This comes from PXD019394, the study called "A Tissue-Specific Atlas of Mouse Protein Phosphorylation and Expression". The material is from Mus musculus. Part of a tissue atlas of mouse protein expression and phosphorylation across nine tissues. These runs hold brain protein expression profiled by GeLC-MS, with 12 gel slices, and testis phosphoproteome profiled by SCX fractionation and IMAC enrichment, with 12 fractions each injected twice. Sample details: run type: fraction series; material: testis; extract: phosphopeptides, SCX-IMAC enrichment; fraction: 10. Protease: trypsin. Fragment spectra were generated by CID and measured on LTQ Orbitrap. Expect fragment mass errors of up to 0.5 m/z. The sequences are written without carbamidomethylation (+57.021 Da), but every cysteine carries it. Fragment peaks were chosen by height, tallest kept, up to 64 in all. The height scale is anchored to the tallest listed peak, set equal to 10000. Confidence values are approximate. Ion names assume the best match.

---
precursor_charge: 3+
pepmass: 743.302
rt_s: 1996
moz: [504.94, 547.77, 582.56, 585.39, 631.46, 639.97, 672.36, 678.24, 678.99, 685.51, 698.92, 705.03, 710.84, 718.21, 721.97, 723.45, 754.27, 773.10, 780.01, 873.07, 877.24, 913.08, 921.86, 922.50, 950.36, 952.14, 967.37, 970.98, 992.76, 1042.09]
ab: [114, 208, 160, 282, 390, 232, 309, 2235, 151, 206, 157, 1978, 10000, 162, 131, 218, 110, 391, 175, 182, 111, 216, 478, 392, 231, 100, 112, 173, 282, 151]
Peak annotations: 585.39: y5, 547.77: y10^2, 631.46: y11^2 +S[Phospho], 639.97: y12-98^2, 723.45: y13-98^2, 705.03: b13-98^2, 921.86: b17-98^2, 710.84: prec-98^3
ID: KEANELS[Phospho]DS[Phospho]AGEDHPAELR
Conf.: 99%
Modifications: phosphorylation on S7 and phosphorylation on S9; Formula: C84H136N26O41P2; Calculated mass: 2226.8832 Da; Intensity explained: 69%; Bond coverage: 3 of 18; Protein: ATPase MORC2A (Morc2a, Q69ZX6); Location: 769-787; Measured neutral mass: 2226.884 Da